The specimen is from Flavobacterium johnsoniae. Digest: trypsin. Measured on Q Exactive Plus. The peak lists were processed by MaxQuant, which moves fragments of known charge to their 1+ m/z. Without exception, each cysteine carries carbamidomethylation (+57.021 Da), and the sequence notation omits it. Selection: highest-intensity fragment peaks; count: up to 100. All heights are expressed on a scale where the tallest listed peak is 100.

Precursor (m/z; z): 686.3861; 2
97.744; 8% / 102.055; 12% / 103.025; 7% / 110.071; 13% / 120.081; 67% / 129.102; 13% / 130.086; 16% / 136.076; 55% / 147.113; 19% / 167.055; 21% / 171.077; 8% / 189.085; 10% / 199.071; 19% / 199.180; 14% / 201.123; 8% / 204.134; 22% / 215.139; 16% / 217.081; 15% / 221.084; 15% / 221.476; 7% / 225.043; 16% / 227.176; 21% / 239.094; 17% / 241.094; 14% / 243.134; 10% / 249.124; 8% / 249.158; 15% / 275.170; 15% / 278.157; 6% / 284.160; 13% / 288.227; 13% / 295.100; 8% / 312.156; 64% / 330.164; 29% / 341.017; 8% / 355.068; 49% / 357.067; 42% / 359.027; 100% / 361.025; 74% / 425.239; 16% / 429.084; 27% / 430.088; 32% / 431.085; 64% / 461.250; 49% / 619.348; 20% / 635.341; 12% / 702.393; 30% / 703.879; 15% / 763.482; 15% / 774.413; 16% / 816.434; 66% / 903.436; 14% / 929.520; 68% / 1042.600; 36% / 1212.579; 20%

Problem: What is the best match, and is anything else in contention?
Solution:
1. ESIILNGAIWAGK - 99%

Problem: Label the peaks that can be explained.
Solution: {"y1": 147.113, "y2": 204.134, "y3": 275.170, "y4": 461.250, "y7": 702.393, "y8": 816.434, "y9": 929.520, "y10": 1042.600, "b2": 217.081, "b3": 330.164, "y1-H2O": 129.102, "y1-NH3": 130.086, "b2-H2O": 199.071, "b3-H2O": 312.156, "b4-H2O": 425.239, "a1": 102.055, "a2": 189.085}

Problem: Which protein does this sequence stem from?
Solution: Uncharacterized protein (Fjoh_4371, A5FBP5), residues 124 to 136.

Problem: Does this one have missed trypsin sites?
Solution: None were missed.

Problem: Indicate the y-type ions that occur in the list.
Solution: y1, y2, y3, y4, y7, y8, y9 and y10.

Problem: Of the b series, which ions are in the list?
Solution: b2 and b3.